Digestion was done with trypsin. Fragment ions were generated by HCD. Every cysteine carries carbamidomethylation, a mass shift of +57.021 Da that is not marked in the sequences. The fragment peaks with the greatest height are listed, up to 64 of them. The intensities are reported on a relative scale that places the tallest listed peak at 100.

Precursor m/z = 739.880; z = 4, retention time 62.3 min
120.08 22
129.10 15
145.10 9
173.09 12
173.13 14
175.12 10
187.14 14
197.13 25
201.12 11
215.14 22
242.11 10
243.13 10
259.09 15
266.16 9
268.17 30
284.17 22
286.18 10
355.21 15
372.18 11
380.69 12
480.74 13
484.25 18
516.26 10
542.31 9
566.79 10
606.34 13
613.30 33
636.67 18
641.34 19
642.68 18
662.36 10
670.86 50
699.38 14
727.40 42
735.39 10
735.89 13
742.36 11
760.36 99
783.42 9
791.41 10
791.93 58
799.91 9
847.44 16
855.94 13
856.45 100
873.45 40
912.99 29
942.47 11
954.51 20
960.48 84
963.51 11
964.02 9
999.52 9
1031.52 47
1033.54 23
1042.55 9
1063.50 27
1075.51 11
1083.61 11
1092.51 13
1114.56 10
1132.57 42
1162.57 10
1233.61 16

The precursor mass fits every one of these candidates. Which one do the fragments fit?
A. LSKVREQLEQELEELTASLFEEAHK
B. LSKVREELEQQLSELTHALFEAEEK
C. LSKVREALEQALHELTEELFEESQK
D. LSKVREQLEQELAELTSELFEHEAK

Answer A: LSKVREQLEQELEELTASLFEEAHK.

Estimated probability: 90%
Identified fragments:
- imm. F, 120.08
- y(1)-H2O, 129.10
- internal TA-CO, 145.10
- internal TA, 173.09
- a(2), 173.13
- internal LT-CO, 187.14
- internal LT-H2O, 197.13
- b(2), 201.12
- internal LT, 215.14
- internal LE, 243.13
- internal EE, 259.09
- y(2)-H2O, 266.16
- internal LTA-H2O, 268.17
- y(2), 284.17
- internal LTA, 286.18
- y(3), 355.21
- y(6)-NH3++, 372.18
- y(6)++, 380.69
- y(8)++, 480.74
- y(4), 484.25
- y(9)++, 516.26
- b(9)++, 542.31
- y(10)++, 566.79
- b(10)++, 606.34
- y(5), 613.30
- b(16)+++, 642.68
- b(11)++, 670.86
- b(12)++, 727.40
- precursor-H2O++++, 735.39
- y(6)-H2O, 742.36
- y(6), 760.36
- b(13)-NH3++, 783.42
- b(13)++, 791.93
- y(14)-H2O++, 799.91
- b(14)-H2O++, 847.44
- b(14)++, 856.45
- y(7), 873.45
- b(15)++, 912.99
- y(8)-H2O, 942.47
- b(16)-H2O++, 954.51
- y(8), 960.48
- b(16)++, 963.51
- y(9), 1031.52
- b(18)-H2O++, 1033.54
- b(18)++, 1042.55
- b(9), 1083.61
- y(10)-H2O, 1114.56
- y(10), 1132.57